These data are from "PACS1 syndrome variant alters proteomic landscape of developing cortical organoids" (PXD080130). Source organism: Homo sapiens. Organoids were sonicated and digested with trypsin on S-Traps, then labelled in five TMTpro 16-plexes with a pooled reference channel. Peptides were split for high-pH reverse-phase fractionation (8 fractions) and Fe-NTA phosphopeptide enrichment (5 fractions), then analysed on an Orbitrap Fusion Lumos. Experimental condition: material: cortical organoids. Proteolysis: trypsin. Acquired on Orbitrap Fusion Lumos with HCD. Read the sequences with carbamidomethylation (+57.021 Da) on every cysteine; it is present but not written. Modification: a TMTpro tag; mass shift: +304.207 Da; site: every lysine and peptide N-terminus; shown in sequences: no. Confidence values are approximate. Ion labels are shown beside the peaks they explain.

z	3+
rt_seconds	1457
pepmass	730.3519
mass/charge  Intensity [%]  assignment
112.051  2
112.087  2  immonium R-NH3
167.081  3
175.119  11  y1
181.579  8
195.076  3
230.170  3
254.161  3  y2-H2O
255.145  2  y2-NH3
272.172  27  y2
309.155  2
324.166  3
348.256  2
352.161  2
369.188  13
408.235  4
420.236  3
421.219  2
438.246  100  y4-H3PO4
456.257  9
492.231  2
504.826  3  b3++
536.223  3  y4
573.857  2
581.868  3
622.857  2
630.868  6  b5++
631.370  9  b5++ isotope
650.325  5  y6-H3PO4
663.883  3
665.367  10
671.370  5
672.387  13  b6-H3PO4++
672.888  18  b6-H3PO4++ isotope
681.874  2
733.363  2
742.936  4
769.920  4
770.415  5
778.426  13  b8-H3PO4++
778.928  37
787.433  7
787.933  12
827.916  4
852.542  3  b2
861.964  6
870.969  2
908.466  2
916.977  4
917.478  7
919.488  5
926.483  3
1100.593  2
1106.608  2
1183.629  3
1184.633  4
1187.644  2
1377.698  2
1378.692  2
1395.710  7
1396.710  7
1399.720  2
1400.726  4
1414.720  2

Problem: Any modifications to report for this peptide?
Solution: Yes. Modification list: phosphorylation on T6 and phosphorylation on S10.

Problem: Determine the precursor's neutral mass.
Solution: The m/z less the proton mass (1.00728), all multiplied by 3, is 2188.034 Da.

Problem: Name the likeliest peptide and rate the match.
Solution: KDRHDT[Phospho]PDPS[Phospho]PR (99%)

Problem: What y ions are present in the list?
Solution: y1, y2 and y4.